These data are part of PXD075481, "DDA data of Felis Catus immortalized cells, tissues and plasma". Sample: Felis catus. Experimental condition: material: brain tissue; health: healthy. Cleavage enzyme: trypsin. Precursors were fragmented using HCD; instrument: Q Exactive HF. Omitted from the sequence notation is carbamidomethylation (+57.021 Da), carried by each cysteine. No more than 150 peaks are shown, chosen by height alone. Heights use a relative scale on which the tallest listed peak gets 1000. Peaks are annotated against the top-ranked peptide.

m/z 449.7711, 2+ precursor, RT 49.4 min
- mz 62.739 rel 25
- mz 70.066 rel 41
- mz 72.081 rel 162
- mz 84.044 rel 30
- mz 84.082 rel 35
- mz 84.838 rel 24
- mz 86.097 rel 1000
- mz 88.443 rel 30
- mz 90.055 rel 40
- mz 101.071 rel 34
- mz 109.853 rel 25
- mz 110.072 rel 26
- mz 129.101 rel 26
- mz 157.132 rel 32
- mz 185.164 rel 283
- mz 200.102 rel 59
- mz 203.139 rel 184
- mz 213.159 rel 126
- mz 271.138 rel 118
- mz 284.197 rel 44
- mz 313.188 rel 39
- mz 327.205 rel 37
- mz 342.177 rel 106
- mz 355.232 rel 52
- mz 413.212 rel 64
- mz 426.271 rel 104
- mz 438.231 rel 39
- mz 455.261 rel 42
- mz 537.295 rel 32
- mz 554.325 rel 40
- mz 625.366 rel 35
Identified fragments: y1 at 90.055; y2 at 203.139; b2 at 213.159; b3 at 284.197; b4 at 355.232; b5 at 426.271; b6 at 554.325; b7 at 625.366; y4-H2O at 327.205; b6-NH3 at 537.295; a2 at 185.164; internal AQ at 200.102; internal AAQ at 271.138; internal VAAA at 313.188; internal AAAQ at 342.177; imm. V at 72.081; imm. Q-NH3 at 84.044; imm. L/I at 86.097; imm. Q at 101.071
Shortlist:
1. LVAAAQAALA (prob. 99%)
Theoretical neutral mass: 897.5284 Da; Precursor error: -0.8 ppm; Share of listed intensity explained: 86%; Bond coverage: 8 of 9; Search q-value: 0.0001; Neutral mass: 897.528 Da